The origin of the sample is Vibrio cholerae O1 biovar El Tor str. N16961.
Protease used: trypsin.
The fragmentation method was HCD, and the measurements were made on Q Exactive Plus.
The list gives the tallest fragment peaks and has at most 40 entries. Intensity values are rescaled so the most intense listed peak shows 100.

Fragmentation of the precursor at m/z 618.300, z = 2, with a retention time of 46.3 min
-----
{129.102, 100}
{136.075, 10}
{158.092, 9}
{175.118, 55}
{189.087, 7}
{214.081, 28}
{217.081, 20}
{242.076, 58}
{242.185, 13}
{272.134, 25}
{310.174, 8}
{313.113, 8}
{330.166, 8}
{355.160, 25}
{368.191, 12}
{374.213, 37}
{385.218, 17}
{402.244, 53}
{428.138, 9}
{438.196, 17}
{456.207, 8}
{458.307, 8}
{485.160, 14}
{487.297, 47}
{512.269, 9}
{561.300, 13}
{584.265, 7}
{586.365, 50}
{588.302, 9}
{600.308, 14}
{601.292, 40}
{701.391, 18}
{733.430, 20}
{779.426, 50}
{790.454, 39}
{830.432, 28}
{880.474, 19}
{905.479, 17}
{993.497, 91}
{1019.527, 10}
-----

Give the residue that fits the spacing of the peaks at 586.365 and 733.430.
The two peaks differ by 147.065; this matches phenylalanine (F), residue mass 147.068.

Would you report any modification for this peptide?
No modifications to list.

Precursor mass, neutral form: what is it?
Taking the proton mass 1.00728 off the m/z and then multiplying by 2 gives 1234.585 Da.

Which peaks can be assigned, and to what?
y1 at 175.118 | y3 at 374.213 | y4 at 487.297 | y5 at 586.365 | y6 at 733.430 | y7 at 790.454 | y8 at 905.479 | y9 at 1019.527 | b2 at 217.081 | y1-NH3 at 158.092 | b3-H2O at 313.113 | b4-H2O at 428.138 | b5-H2O at 485.160 | a2 at 189.087

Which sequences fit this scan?
ESNDGFVIAQR
Confidence: very likely, 90%

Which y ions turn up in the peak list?
y1, y3, y4, y5, y6, y7, y8 and y9.

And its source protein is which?
ATP-dependent DNA helicase RecG (VC_2711, Q9KNM1), residues 614 to 624.